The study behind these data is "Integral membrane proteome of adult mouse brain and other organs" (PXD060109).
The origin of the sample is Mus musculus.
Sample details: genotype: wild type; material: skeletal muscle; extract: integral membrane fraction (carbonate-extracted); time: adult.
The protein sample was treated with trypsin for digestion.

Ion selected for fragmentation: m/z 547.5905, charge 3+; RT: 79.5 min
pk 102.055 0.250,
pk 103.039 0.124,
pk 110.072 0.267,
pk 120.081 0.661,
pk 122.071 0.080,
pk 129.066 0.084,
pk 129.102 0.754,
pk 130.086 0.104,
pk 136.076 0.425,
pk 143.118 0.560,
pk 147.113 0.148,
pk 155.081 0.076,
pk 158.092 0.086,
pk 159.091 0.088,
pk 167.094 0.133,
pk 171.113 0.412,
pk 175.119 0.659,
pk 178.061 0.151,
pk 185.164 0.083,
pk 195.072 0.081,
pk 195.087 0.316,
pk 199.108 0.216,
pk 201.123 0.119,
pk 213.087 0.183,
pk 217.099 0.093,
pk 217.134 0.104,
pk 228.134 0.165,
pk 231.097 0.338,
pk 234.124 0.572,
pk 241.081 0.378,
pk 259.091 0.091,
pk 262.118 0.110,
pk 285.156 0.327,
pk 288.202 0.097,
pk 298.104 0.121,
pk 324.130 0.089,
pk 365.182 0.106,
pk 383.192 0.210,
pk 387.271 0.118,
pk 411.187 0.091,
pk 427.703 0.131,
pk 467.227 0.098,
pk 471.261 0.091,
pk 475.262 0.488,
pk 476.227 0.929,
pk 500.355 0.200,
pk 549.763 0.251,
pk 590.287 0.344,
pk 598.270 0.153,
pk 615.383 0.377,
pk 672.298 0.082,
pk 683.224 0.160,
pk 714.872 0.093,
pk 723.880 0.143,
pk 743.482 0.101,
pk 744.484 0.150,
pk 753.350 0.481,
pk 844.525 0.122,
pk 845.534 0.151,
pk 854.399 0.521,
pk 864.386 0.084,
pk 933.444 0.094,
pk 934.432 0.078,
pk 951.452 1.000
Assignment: EEGLNFPTYDGKDR (firm)
Mods: none
Molecular formula: C71H105N19O26
Calculated mass: 1639.7478 Da
Precursor mass error: +1.1 ppm
Matched intensity: 66%
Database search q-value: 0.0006
Protein: Calsequestrin-2 (Casq2, O09161)
Residues: 20-33
Organism: Mus musculus
Observed mass: 1639.750 Da
Cleavage: one end was not made by the enzyme
Order taken from the database: G3-N5, G11-D13
Assignments: 102.055 -> a(1); 120.081 -> imm(F); 136.076 -> imm(Y); 143.118 -> int. GL-CO; 158.092 -> y(1)-NH3; 171.113 -> int. GL; 175.119 -> y(1); 199.108 -> int. PT; 228.134 -> int. LN; 231.097 -> a(2); 234.124 -> int. NF-CO; 241.081 -> b(2)-H2O; 259.091 -> b(2); 262.118 -> int. NF; 285.156 -> int. GLN; 298.104 -> b(3)-H2O; 411.187 -> b(4)-H2O; 427.703 -> y(7)++; 467.227 -> y(8)-H2O++; 475.262 -> y(4); 476.227 -> y(8)++; 549.763 -> y(9)++; 590.287 -> y(5); 598.270 -> y(10)-NH3++; 672.298 -> b(6)-H2O; 753.350 -> y(6); 854.399 -> y(7); 933.444 -> y(8)-H2O; 934.432 -> y(8)-NH3; 951.452 -> y(8)